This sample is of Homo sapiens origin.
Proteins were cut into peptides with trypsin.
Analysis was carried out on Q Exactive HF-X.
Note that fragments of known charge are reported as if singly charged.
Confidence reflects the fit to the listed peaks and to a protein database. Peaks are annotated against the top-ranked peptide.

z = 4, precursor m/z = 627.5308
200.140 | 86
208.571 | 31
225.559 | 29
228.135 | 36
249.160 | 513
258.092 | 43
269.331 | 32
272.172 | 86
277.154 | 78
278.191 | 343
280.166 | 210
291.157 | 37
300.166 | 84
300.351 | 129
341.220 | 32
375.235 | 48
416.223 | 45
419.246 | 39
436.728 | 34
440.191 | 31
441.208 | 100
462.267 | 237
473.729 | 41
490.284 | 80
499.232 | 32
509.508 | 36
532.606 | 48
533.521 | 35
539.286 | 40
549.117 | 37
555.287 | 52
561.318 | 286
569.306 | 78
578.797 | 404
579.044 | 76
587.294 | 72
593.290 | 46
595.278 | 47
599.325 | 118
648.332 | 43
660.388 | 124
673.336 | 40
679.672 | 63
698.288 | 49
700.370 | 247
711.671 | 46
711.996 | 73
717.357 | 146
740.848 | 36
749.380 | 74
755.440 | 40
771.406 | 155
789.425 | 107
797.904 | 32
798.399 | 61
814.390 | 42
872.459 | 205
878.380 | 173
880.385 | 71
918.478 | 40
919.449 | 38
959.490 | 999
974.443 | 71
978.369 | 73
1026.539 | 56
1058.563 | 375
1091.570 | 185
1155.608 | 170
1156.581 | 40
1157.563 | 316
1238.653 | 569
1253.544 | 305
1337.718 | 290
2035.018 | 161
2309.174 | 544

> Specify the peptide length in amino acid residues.
Length: 21 residues.

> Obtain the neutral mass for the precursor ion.
Mass (neutral) 2506.094 Da, computed as (m/z − 1.00728) × 4.

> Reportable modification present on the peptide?
Yes - phosphorylation on S6, carbamidomethylation on C8 and phosphorylation on T10.

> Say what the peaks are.
959.490 is y(9), 1238.653 is y(12)-H3PO4, 249.160 is a(2), 1058.563 is y(10), 1337.718 is y(13)-H3PO4, 700.370 is y(6), 462.267 is y(4), 872.459 is y(8), 1155.608 is y(11), 771.406 is y(7), 717.357 is b(6)-H3PO4, 599.325 is y(5), 300.166 is y(5)^2, 569.306 is y(11)-H2O^2, 277.154 is b(2), 749.380 is y(14)-H3PO4^2, 974.443 is b(8)-H3PO4, 798.399 is y(15)-H3PO4^2 M+1, 375.235 is y(3), 258.092 is int PC[+57.0215], 648.332 is b(5), 291.157 is y(5)-H2O^2, 436.728 is y(8)^2, 797.904 is y(15)-H3PO4^2

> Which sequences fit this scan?
#1 YIKENS[+79.9663]PC[+57.0215]VT[+79.9663]PVSTATHSLSR, probability 0.99

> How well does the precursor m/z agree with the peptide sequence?
That is an error of -0.9 ppm, since the calculated m/z is 627.5314.

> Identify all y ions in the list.
y3, y4, y5, y6, y7, y8, y9, y10 and y11.

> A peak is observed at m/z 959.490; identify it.
At m/z 959.490: y(9), corresponding to the last 9 residues (STATHSLSR), charge 1+.

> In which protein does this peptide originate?
Retinoblastoma-like protein 2 (RBL2, Q08999), residues 408 to 428.